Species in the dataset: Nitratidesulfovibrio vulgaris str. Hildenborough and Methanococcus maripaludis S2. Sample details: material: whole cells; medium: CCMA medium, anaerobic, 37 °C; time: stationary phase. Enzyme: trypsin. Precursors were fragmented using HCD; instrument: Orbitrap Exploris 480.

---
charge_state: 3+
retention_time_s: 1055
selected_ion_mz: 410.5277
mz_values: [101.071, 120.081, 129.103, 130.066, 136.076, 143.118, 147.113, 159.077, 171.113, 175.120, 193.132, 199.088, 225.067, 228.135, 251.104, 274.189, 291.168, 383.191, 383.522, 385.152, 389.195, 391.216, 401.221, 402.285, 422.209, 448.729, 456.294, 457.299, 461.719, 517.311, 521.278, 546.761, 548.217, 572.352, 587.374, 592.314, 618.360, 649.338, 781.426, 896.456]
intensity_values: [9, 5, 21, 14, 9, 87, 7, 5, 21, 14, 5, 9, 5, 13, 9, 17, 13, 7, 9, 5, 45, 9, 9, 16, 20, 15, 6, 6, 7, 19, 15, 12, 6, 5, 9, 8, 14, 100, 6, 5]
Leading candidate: M(+15.99)WDYTDKVR
Probability correct: 0.99
Alternative assignments: none close
Mods: oxidation on M1
Calculated mass: 1228.5547 Da
Mass error: +5.4 ppm
Matched intensity: 30%
Residues the ladder does not order: M1-W2
Ions assigned: 175.120 (y1); 274.189 (y2); 402.285 (y3); 517.311 (y4); 618.360 (y5); 781.426 (y6); 391.216 (y6^2); 896.456 (y7); 448.729 (y7^2); 193.132 (y3-NH3^2); 385.152 (b3-CH4SO); 548.217 (b4-CH4SO); 389.195 (precursor-CH4SO^3); 136.076 (imm. Y)